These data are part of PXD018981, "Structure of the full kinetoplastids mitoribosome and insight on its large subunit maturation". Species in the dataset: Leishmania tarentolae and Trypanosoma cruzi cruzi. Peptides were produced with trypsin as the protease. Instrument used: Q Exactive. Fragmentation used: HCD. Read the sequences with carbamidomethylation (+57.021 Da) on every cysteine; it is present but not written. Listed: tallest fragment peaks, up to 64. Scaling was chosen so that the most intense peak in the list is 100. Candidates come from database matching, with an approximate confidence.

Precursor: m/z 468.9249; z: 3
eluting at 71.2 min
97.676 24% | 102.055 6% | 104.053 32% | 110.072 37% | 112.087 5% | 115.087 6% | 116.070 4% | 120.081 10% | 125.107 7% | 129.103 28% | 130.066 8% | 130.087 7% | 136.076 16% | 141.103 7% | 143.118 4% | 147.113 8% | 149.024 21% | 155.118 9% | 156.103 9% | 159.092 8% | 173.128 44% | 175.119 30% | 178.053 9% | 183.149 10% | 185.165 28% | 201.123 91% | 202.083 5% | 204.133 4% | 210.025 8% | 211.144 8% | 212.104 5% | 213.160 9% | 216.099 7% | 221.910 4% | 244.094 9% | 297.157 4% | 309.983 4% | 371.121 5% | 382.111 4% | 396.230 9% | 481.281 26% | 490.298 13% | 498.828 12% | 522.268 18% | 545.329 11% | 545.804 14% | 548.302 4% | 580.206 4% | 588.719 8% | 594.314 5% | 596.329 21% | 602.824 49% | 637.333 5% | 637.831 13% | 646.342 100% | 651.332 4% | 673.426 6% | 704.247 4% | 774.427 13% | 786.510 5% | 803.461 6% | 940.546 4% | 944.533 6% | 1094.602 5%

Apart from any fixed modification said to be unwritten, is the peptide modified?
No, none to report.

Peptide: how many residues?
Length: 12 residues.

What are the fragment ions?
175.119 -> y1; 522.268 -> y4; 396.230 -> y6^2; 481.281 -> y8^2; 545.804 -> y9^2; 602.824 -> y10^2; 646.342 -> y11^2; 201.123 -> b2; 774.427 -> y6-17; 944.533 -> y8-17; 594.314 -> y10-17^2; 637.333 -> y11-18^2; 637.831 -> y11-17^2; 297.157 -> b3-18; 173.128 -> a2; 202.083 -> internal SN; 216.099 -> internal NE-28; 244.094 -> internal NE; 102.055 -> immonium E; 112.087 -> immonium R-17; 136.076 -> immonium Y

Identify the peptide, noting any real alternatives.
LSNEGILRPYSR
Assignment confidence: 0.99

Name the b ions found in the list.
b2.

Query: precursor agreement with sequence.
Calculation gives m/z 468.9246, hence an error of +0.5 ppm.

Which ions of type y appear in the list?
y1, y4, y6, y8, y9, y10 and y11.

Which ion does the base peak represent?
m/z 646.342 is identified as y11^2, representing the last 11 residues (SNEGILRPYSR), charge 2+.